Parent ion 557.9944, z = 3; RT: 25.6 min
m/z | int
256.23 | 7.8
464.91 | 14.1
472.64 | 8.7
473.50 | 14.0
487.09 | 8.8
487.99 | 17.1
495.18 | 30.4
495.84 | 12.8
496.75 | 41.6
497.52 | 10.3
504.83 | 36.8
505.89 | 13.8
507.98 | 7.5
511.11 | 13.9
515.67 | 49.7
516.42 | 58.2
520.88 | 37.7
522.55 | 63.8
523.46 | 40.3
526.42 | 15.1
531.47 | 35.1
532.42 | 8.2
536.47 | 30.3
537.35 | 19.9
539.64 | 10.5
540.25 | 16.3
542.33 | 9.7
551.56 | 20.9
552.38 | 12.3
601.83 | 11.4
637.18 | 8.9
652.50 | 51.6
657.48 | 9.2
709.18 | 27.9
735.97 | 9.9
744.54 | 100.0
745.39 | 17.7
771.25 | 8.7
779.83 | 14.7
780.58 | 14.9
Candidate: IAALGEKIEATVKSNK [probable, 90%]
Modifications: none; Formula: C73H130N20O24; Theoretical neutral mass: 1670.9567 Da; Precursor error: +2.8 ppm; Explained intensity: 29%; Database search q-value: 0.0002; From protein: Carbon monoxide dehydrogenase (B2M23_08405, A0AAC9W347); Species: Eubacterium limosum; Neutral mass: 1670.961 Da; Residues whose order the peaks leave open: G5-K7, I8-K16
Fragment ions: 256.23 (b(3)), 495.18 (y(9)++), 496.75 (y(14)+++), 652.50 (y(12)++), 709.18 (y(13)++), 744.54 (y(14)++), 779.83 (y(15)++)

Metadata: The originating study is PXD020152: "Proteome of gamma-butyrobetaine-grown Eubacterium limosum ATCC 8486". The sample derives from Eubacterium limosum. Sample details: strain: ATCC 8486; genome: CP019962.1; material: cells; treatment: gamma-butyrobetaine as growth substrate; dose: 50 mM; medium: defined anaerobic low salt medium. Proteins were cut into peptides with trypsin. Instrument of acquisition: Orbitrap Fusion. Fragments were measured at unit resolution, so match them within 0.5 m/z.